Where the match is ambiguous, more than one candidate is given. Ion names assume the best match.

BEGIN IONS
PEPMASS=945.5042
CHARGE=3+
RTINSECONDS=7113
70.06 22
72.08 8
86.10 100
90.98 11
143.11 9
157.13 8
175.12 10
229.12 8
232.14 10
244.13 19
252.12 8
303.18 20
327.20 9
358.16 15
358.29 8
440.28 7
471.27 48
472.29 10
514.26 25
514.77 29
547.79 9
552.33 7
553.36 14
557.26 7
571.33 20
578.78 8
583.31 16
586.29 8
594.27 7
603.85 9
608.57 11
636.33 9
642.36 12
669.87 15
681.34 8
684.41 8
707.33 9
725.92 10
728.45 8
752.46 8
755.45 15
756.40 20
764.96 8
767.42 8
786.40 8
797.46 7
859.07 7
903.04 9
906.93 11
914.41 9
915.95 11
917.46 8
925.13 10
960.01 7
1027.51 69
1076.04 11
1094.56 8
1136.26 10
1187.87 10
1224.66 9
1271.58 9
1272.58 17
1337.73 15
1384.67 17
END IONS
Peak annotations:
175.12,y1 +R
303.18,y3 +GA
471.27,y5 +PA
586.29,y6 +D
756.40,y8 +GL
1027.51,y11 +PSS
514.26,y11^2+
578.78,y12^2+ +E
1271.58,y13 +D
1384.67,y14 +L
1076.04,y22^2+
571.33,b6
684.41,b7 +L
755.45,b8 +A
1224.66,b13
1337.73,b14 +L
960.01,y19-NH3^2+
157.13,a2
229.12,DL internal
358.16,LDE internal
552.33,PDLLI internal
557.26,PSSGLD internal
70.06,immonium P
86.10,immonium L/I
514.77,y11^2+ isotope
Putative peptide: LALAMALAGSPDLLILDEPSSGLDPAGAR [99%]
Calculated monoisotopic mass: 2833.4895 Da
Explained intensity: 57%
Backbone bonds with an ion: 14 of 28
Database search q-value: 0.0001
Taxon: Haloferax mediterranei
Observed mass: 2833.491 Da

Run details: Organism of origin: Haloferax mediterranei ATCC 33500. The study characterises the membrane proteome of the haloarchaeon Haloferax mediterranei grown anaerobically with nitrate (denitrifying conditions). Membranes were solubilised with Triton X-100 into micelles, which were enriched for denitrification enzymes by two anion-exchange chromatography steps, and the crude extract and eluates were analysed by LC-MS/MS. Experimental condition: strain: R-4 (ATCC 33500); material: membrane fraction (detergent micelles); genotype: wild type; treatment: anaerobic with 50 mM nitrate (denitrifying); time: 6 days anaerobic incubation; medium: 20% salt water with 0.5% yeast extract; extract: Triton X-100 solubilised membrane proteins; method: reversed-phase peptide LC, positive ESI QTOF, Auto MS/MS. Digestion enzyme: trypsin. Acquired with CID fragmentation.